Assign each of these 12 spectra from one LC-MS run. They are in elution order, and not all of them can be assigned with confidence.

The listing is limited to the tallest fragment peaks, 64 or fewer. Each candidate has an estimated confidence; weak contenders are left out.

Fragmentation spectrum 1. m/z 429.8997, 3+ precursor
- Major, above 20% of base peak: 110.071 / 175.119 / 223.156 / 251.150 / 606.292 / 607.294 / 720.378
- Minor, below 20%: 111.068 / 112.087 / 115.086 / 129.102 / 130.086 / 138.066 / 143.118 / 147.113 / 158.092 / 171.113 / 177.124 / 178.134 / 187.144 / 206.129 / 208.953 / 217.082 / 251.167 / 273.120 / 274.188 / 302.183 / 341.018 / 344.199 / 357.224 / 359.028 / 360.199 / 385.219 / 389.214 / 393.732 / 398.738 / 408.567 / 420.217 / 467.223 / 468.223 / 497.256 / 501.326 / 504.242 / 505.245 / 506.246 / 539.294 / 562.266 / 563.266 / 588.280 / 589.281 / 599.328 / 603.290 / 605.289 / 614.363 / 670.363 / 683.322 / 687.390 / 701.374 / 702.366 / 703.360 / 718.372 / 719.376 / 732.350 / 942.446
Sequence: ERVM[+15.9949]AAVRPDK
Certainty: 40%
Other contenders: none
Precursor neutral mass: 1286.677 Da
Interpreted peaks:
* 129.102 = y1-H2O
* 539.294 = b5-CH4SO
* 147.113 = y1
* 112.087 = immonium R-NH3
* 408.567 = prec-CH4SO+++
* 130.086 = y1-NH3
* 614.363 = y5
* 385.219 = b3
* 603.290 = b5
* 357.224 = a3

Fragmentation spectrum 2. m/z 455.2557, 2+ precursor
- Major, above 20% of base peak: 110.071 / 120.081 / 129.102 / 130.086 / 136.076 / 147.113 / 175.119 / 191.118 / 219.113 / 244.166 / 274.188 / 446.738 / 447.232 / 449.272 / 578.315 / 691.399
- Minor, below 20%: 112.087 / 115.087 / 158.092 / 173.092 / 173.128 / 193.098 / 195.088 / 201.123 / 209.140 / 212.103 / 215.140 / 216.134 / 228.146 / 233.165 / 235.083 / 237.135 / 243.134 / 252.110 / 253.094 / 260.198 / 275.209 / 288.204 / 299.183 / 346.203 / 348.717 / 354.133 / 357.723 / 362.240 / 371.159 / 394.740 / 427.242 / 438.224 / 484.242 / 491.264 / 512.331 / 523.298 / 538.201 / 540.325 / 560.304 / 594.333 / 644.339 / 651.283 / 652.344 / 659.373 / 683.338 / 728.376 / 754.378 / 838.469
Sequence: AFIESSKK
Certainty: 99%
Other contenders: none
Chemical formula: C41H68N10O13; Calculated mass: 908.4967 Da; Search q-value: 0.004; Precursor neutral mass: 908.497 Da
Interpreted peaks:
* 129.102 = y1-H2O
* 191.118 = a2
* 691.399 = y6
* 120.081 = immonium F
* 578.315 = y5
* 446.738 = prec-NH3++
* 147.113 = y1
* 219.113 = b2
* 449.272 = y4
* 130.086 = y1-NH3
* 560.304 = y5-H2O
* 216.134 = y4-H2O++
* 275.209 = y2
* 243.134 = internal IE
* 838.469 = y7
* 346.203 = y6++
* 215.140 = internal IE-CO
* 362.240 = y3

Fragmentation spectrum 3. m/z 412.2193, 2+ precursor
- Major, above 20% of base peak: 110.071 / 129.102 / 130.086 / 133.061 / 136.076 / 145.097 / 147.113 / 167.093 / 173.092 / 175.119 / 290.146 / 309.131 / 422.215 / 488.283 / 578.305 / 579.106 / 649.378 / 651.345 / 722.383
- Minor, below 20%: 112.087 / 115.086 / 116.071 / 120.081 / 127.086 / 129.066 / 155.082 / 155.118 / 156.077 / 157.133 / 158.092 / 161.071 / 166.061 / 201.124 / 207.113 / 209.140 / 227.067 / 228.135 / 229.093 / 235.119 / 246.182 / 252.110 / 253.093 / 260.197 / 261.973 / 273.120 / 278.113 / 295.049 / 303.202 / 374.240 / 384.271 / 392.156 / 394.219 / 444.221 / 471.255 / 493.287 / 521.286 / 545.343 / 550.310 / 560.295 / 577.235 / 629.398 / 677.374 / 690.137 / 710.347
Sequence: TAYNNLK
Certainty: 95%
Other contenders: none
Chemical formula: C36H58N10O12; Calculated mass: 822.4236 Da; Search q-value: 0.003; Precursor neutral mass: 822.424 Da
Interpreted peaks:
* 145.097 = a2
* 129.102 = y1-H2O
* 147.113 = y1
* 130.086 = y1-NH3
* 651.345 = y5
* 136.076 = immonium Y
* 173.092 = b2
* 722.383 = y6
* 488.283 = y4
* 392.156 = internal YNN
* 374.240 = y3
* 155.082 = b2-H2O
* 260.197 = y2
* 471.255 = y4-NH3

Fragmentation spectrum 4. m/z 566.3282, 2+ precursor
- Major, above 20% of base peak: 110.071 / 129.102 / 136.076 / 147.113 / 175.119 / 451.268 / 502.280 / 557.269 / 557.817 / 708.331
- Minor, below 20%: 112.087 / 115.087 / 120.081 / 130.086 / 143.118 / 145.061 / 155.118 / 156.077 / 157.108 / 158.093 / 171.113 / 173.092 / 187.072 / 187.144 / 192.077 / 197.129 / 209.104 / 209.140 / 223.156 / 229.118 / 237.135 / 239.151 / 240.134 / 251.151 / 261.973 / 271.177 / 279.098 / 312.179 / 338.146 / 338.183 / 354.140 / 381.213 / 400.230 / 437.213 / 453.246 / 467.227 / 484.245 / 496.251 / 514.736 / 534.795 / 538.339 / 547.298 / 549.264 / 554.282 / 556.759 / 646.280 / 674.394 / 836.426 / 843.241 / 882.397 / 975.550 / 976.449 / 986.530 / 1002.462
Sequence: not identified
Precursor neutral mass: 1130.642 Da

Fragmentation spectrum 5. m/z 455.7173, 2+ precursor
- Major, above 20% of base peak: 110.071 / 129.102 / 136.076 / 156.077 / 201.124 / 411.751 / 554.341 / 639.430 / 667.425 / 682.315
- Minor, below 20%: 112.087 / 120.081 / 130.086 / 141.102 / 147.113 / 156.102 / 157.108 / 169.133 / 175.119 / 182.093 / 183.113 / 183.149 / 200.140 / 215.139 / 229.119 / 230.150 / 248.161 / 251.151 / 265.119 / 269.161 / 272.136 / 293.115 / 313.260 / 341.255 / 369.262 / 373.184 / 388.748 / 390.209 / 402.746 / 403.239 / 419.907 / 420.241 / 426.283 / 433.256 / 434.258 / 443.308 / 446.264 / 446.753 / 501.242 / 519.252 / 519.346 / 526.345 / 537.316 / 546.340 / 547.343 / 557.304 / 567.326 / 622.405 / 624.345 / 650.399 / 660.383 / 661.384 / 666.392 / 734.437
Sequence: DIYETNR
Certainty: 60%
Other contenders: none
Precursor neutral mass: 909.420 Da
Interpreted peaks:
* 201.124 = a2
* 682.315 = y5
* 136.076 = immonium Y
* 519.252 = y4
* 390.209 = y3
* 175.119 = y1
* 229.119 = b2
* 157.108 = y1-H2O
* 501.242 = y4-H2O
* 112.087 = immonium R-NH3
* 272.136 = y2-NH3
* 373.184 = y3-NH3

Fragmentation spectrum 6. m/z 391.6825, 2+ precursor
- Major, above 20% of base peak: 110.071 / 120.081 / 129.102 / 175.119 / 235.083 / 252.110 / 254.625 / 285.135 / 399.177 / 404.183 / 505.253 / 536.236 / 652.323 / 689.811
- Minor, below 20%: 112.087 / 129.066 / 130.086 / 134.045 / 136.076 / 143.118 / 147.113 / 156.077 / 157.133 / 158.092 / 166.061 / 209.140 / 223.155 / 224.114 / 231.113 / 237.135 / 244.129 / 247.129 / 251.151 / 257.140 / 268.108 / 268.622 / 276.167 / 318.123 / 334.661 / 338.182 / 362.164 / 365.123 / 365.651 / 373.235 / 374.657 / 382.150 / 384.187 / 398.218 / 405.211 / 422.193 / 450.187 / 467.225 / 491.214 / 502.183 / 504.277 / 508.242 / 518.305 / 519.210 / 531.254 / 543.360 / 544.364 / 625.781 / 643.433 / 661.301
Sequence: no peptide assigned
Precursor neutral mass: 781.350 Da

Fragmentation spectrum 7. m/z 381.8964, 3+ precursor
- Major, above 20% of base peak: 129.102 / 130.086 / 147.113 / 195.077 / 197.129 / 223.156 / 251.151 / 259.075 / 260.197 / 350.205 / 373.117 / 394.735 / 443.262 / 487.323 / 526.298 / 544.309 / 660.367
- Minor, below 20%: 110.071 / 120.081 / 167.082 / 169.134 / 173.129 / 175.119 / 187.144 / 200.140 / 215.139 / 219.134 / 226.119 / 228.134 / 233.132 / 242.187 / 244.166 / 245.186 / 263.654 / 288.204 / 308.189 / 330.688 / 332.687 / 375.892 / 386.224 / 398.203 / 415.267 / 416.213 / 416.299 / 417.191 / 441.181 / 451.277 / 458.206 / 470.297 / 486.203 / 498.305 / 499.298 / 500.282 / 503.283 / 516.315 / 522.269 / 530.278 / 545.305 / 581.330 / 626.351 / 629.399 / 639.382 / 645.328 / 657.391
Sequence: no peptide assigned
Precursor neutral mass: 1142.667 Da

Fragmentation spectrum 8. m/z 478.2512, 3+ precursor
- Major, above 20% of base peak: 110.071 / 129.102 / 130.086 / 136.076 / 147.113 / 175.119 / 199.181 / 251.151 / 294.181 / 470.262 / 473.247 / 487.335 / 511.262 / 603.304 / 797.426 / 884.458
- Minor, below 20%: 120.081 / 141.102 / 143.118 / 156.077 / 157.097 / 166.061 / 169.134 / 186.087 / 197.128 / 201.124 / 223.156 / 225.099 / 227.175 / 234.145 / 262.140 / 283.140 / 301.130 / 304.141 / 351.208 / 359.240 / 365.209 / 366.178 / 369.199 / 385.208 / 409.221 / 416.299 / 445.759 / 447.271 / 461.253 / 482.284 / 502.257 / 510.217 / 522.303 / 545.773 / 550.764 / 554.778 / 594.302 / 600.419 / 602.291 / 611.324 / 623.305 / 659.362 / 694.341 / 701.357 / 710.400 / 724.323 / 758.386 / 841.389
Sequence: YHQGMSEIALRK
Certainty: 85%
Other contenders: none
Chemical formula: C62H101N19O18S; Calculated mass: 1431.7293 Da; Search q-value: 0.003; Precursor neutral mass: 1431.732 Da
Interpreted peaks:
* 110.071 = immonium H
* 129.102 = y1-H2O
* 147.113 = y1
* 136.076 = immonium Y
* 487.335 = y4
* 130.086 = y1-NH3
* 600.419 = y5
* 301.130 = b2
* 416.299 = y3

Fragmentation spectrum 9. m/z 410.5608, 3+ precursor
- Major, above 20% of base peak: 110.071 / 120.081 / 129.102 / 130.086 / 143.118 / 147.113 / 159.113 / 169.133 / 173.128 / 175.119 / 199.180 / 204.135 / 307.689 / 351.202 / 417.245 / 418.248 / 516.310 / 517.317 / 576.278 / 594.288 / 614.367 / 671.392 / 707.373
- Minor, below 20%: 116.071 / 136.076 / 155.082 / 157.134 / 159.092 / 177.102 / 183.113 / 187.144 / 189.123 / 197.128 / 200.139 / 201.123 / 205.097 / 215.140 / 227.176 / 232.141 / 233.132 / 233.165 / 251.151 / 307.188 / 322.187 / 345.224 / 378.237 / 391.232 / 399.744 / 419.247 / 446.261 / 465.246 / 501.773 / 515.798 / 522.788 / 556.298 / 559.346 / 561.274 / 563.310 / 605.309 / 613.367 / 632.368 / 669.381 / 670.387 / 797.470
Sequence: unknown
Precursor neutral mass: 1228.661 Da

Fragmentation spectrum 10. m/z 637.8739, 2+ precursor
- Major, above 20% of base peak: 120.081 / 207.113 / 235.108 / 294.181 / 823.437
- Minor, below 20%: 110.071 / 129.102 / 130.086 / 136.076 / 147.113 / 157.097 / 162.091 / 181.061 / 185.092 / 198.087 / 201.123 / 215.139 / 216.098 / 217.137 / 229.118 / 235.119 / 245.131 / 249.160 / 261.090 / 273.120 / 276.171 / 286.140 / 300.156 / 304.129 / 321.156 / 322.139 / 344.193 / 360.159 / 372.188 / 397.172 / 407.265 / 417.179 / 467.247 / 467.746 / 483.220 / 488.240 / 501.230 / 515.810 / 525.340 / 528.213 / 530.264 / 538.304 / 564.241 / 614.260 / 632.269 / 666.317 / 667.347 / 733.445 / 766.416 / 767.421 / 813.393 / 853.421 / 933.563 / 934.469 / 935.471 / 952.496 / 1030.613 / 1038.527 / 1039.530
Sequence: MIPSLLATSTLK
Certainty: 60%
Other contenders: none
Precursor neutral mass: 1273.733 Da
Interpreted peaks:
* 147.113 = y1
* 129.102 = y1-H2O
* 217.137 = a2
* 130.086 = y1-NH3
* 1030.613 = y10
* 733.445 = y7
* 515.810 = y10++
* 245.131 = b2
* 933.563 = y9
Apparently also in the isolation window: SFSQGVEMIFK (2+, m/z 636.82): b2 235.108, y2 294.181, b3 322.139, y3 407.265, y4 538.304, y5 667.347, y6 766.416, y7 823.437, y9 1038.527

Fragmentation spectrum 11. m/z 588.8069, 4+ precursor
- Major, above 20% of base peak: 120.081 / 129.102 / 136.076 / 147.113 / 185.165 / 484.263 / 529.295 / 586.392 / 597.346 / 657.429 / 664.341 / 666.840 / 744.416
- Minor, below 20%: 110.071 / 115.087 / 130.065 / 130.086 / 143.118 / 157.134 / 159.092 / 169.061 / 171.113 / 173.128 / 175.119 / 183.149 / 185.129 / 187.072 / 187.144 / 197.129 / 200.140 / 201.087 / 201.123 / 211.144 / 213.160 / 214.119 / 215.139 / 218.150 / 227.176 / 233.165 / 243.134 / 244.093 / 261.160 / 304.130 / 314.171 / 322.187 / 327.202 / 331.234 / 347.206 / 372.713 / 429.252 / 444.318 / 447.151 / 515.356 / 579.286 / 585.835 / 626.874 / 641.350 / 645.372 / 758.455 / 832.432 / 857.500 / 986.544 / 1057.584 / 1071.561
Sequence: LNAHKPAPLSGMDMMLAQWLK
Certainty: 60%
Other contenders: none
Precursor neutral mass: 2351.198 Da
Interpreted peaks:
* 129.102 = y1-H2O
* 666.840 = b13++
* 147.113 = y1
* 110.071 = immonium H
* 645.372 = y5
* 758.455 = y6
* 130.086 = y1-NH3
* 200.140 = a2
* 322.187 = b6-H2O++
* 429.252 = y3-NH3
* 159.092 = immonium W
Apparently also in the isolation window: EGYDQIAELFLHTAR (3+, m/z 588.30): y1 175.119, b2 187.072, y3 347.206, y4 484.263, y5 597.346, y6 744.416, y7 857.500, y8 986.544, y9 1057.584

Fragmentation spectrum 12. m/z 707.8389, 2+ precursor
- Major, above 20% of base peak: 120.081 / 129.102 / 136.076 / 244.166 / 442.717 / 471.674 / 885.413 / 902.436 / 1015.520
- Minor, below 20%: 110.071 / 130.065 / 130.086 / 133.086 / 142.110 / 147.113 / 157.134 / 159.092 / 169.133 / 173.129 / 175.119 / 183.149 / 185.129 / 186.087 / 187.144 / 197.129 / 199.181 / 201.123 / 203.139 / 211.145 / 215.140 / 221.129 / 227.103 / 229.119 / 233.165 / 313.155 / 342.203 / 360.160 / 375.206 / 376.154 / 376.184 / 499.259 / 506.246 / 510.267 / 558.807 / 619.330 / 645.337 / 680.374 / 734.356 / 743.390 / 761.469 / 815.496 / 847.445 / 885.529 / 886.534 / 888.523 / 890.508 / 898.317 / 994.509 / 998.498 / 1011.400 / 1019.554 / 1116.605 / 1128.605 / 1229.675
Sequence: not identified
Precursor neutral mass: 1413.663 Da
A peptide near this m/z would explain some peaks: QELRPYDIIFLDIMMPK (3+, m/z 708.04): y1 147.113, y2 244.166, y3 375.206, y4 506.246, y5 619.330, y6 734.356, y7 847.445, b7 902.436, y8 994.509, b8 1015.520, b9 1128.605

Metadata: Proteins were subjected to digestion with trypsin. The peptide ions were fragmented by HCD; the mass spectrometer was Orbitrap Exploris 480.